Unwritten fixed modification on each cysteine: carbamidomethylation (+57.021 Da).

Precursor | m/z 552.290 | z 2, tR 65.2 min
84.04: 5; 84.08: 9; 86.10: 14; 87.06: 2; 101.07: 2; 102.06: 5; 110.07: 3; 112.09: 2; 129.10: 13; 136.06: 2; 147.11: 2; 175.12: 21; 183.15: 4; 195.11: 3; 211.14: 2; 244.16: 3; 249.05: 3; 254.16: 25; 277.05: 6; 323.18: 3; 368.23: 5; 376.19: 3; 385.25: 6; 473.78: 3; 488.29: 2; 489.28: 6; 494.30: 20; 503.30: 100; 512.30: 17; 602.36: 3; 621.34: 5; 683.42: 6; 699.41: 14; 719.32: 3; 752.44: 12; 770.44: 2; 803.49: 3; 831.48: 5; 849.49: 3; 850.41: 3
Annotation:
84.04,imm. Q-17
86.10,imm. L/I
101.07,imm. Q
112.09,imm. R-17
175.12,y1
183.15,int(LP-28)
211.14,int(LP)
254.16,b2
323.18,b3-98
368.23,y3-17
385.25,y3
503.30,precursor-98^2
621.34,b6-98
683.42,y6
719.32,b6
752.44,y7-98
831.48,b8-98
849.49,y8-98
850.41,y7
Sequence: RPS[+79.9663]QGLPIR
Confidence: almost certain, 99%
Alternatives: -
Mods: phosphorylation on S3; Elemental formula: C44H79N16O15P; Matched intensity: 65%; Bond coverage: 4 of 8; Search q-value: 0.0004; Measured neutral mass: 1102.565 Da; Order not fixed by the main ion series: R1-P2, Q4-L6, P7-I8

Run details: The study's record names Macaca mulatta and Rattus norvegicus. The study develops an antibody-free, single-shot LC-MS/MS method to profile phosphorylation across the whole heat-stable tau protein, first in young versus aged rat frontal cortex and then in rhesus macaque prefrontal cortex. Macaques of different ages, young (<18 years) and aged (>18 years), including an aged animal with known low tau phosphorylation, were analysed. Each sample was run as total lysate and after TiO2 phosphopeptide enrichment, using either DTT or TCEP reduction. Experimental condition: material: dorsolateral prefrontal cortex; time: 19.5 years of age; age group: aged, low tau phosphorylation; extract: heat-stable fraction, TiO2 phosphopeptide enrichment. The digestion used trypsin. Analysis was carried out on Q Exactive.